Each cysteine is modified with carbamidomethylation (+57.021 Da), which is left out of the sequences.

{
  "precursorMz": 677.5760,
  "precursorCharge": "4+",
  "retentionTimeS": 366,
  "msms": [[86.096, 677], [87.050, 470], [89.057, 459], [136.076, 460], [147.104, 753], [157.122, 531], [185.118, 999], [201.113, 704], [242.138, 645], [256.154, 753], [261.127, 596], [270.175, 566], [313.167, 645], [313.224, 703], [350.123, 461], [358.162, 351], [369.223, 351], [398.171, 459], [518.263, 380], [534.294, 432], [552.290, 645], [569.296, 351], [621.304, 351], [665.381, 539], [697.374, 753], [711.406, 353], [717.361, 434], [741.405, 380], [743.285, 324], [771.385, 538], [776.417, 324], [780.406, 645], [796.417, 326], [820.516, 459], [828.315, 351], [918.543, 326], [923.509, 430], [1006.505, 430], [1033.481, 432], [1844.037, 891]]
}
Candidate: LAALGVVDSEIM[Oxidation]HEFNANDLEYLK
Probability: 60%
Peak labels: 552.290 (y4), 665.381 (y5), 780.406 (y6), 534.294 (y4-H2O), 1033.481 (y17-H2O^2), 86.096 (immonium L/I), 136.076 (immonium Y)

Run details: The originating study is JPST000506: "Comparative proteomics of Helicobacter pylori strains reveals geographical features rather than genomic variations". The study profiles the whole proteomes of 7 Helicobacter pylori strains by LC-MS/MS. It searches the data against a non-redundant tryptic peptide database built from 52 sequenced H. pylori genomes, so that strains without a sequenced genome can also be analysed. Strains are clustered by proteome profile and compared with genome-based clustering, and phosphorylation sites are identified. Experimental condition: organism: Helicobacter pylori. Proteolytic enzyme: trypsin.